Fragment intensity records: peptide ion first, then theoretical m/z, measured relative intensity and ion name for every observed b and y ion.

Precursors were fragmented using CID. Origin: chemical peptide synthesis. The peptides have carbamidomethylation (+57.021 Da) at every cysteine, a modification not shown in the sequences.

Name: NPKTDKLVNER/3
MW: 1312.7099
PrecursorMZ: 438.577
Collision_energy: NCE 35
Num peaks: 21
175.119 7 y1
259.140 2 y4++
304.162 5 y2
315.682 13 y5++
340.198 10 b3
342.687 5 b6++
379.730 12 y6++
399.229 61 b7++
418.204 77 y3
441.246 2 b4
448.764 16 b8++
487.767 10 y8++
505.785 1 b9++
517.273 100 y4
551.814 4 y9++
556.273 27 b5
570.306 4 b10++
600.341 11 y10++
630.357 27 y5
684.367 29 b6
797.452 3 b7

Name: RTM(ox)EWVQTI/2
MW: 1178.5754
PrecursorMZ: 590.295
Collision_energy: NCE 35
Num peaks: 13
233.150 19 y2
361.208 13 y3
405.191 1 b3
410.195 3 b6++
460.277 6 y4
474.224 4 b7++
524.748 100 b8++
534.234 4 b4
646.356 2 y5
720.313 11 b5
819.382 32 b6
947.440 40 b7
1048.488 4 b8

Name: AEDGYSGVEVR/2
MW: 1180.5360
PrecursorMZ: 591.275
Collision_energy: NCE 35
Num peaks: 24
175.119 8 y1
201.087 13 b2
274.187 10 y2
280.164 13 y5++
316.114 10 b3
323.680 1 y6++
373.135 18 b4
403.230 32 y3
405.211 2 y7++
433.722 3 y8++
491.235 16 y9++
502.298 10 y4
536.199 35 b5
555.757 8 y10++
559.320 50 y5
623.231 13 b6
646.352 100 y6
680.252 5 b7
779.321 18 b8
809.415 16 y7
866.437 24 y8
908.363 8 b9
981.464 60 y9
1007.432 9 b10

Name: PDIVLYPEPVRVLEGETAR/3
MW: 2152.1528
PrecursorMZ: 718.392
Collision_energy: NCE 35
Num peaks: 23
213.087 5 b2
326.171 14 b3
347.204 2 y3
425.239 10 b4
533.268 4 y5
538.324 15 b5
613.846 13 y11++
662.310 3 y6
678.367 1 y12++
689.890 1 b12++
701.387 23 b6
726.894 69 y13++
746.432 1 b13++
775.394 1 y7
808.426 100 y14++
810.953 3 b14++
864.968 86 y15++
874.463 2 y8
903.985 1 b16++
914.502 44 y16++
927.482 1 b8
971.044 24 y17++
1028.557 6 y18++

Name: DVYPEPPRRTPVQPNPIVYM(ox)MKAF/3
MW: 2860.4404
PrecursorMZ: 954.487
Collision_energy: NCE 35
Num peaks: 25
365.218 3 y3
496.259 4 y4
643.294 7 y5
704.373 3 b12++
727.862 1 y12++
768.402 8 b13++
798.367 4 b7
806.358 9 y6
816.928 3 b14++
825.923 4 y14++
873.950 18 b15++
876.447 4 y15++
905.426 11 y7
922.476 26 b16++
979.018 28 b17++
1028.552 92 b18++
1081.074 3 y18++
1110.569 50 b9
1115.563 3 y9
1129.600 19 y19++
1183.602 80 b20++
1242.648 12 y21++
1249.122 100 b21++
1313.169 9 b22++
1324.180 4 y22++

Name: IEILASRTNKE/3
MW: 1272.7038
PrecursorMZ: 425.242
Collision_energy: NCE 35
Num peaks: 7
243.134 15 b2
356.218 2 b3
403.212 4 y7++
442.764 1 b8++
459.754 15 y8++
516.296 100 y9++
580.817 16 y10++